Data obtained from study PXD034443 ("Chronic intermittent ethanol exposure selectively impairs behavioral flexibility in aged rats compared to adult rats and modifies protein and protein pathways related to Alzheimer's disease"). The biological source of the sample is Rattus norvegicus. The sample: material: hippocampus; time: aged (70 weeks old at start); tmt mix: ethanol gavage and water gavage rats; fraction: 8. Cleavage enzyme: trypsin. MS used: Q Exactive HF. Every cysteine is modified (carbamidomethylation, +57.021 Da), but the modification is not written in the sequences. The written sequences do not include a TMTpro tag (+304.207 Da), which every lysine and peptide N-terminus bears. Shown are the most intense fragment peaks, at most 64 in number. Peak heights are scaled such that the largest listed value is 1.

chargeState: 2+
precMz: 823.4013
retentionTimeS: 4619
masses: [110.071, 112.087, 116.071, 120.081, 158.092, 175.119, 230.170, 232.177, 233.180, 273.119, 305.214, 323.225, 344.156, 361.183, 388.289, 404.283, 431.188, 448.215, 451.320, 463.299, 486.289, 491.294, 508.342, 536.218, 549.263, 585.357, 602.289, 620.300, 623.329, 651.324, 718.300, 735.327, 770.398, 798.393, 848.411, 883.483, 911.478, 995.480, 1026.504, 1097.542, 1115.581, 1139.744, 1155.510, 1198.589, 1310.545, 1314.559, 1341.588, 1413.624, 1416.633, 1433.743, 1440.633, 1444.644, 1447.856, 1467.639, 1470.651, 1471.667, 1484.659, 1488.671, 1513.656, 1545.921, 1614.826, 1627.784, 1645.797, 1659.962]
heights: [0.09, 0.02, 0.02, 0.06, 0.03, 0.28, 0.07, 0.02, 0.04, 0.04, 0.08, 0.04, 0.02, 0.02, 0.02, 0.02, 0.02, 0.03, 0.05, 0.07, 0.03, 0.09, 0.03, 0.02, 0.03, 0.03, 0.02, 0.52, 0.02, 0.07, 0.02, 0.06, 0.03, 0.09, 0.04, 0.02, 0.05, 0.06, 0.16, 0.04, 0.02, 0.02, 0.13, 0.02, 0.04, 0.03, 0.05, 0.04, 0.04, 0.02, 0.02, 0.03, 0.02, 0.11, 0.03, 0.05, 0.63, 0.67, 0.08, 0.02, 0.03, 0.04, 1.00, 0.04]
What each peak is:
- y1 +R, 175.119
- y3 +AD, 361.183
- y4 +S, 448.215
- y5 +T, 549.263
- y6 +A, 620.300
- y7 +D, 735.327
- y8 +L, 848.411
- y9 +F, 995.480
- y10 +C, 1155.510
- b1 +W, 491.294
- b2 +C, 651.324
- b3 +F, 798.393
- b4 +L, 911.478
- b5 +D, 1026.504
- b6 +A, 1097.542
- b7 +T, 1198.589
- y1-NH3, 158.092
- y2-NH3, 273.119
- y3-NH3, 344.156
- y4-NH3, 431.188
- y6-H2O, 602.289
- y7-NH3, 718.300
- a1, 463.299
- a2, 623.329
- a3, 770.398
- a4, 883.483
- precursor, 1645.797
- CFLD internal, 536.218
- immonium R-NH3, 112.087
- immonium F, 120.081
- intact tag, 305.214
Suggested sequence: WCFLDATSADR
Confidence: 0.99
Modifications: only the fixed ones; Monoisotopic mass: 1644.7891 Da; Explained intensity: 56%; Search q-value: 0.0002; Measured neutral mass: 1644.788 Da; Order not shown by the fragments: A9-D10